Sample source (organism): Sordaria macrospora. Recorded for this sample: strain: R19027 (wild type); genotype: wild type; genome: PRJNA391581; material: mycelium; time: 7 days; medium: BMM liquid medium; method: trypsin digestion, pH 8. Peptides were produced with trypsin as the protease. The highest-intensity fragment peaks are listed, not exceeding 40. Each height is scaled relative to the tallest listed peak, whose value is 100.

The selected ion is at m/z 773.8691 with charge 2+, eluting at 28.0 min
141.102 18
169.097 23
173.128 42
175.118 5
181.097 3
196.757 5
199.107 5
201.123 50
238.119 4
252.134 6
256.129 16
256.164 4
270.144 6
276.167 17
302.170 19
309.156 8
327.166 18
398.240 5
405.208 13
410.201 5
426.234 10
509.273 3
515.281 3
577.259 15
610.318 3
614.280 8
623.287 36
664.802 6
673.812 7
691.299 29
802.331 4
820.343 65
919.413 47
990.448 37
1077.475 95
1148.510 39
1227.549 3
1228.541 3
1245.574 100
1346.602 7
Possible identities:
1. SLTPASAVENGDETR - 99%
Mass error: -2.2 ppm
Matched intensity: 96%
Cleavages seen: 12 of 14
Protein: Uncharacterized protein (SMACR_07064, A0A8S9A0S4)
Stretches of unproven order: S1-L2, G11-D12
Annotated peaks:
m/z 175.118: y1
m/z 276.167: y2
m/z 405.208: y3
m/z 577.259: y5
m/z 691.299: y6
m/z 820.343: y7
m/z 919.413: y8
m/z 990.448: y9
m/z 1077.475: y10
m/z 1148.510: y11
m/z 1245.574: y12
m/z 623.287: y12++
m/z 1346.602: y13
m/z 673.812: y13++
m/z 201.123: b2
m/z 302.170: b3
m/z 802.331: y7-H2O
m/z 1227.549: y12-H2O
m/z 1228.541: y12-NH3
m/z 614.280: y12-H2O++
m/z 664.802: y13-H2O++
m/z 610.318: b7-H2O
m/z 173.128: a2
m/z 141.102: PA-CO internal
m/z 169.097: PA internal
m/z 181.097: TP-H2O internal
m/z 199.107: TP internal
m/z 238.119: PAS-H2O internal
m/z 252.134: TPA-H2O internal
m/z 256.129: PAS internal
m/z 270.144: TPA internal
m/z 327.166: PASA internal
m/z 426.234: PASAV internal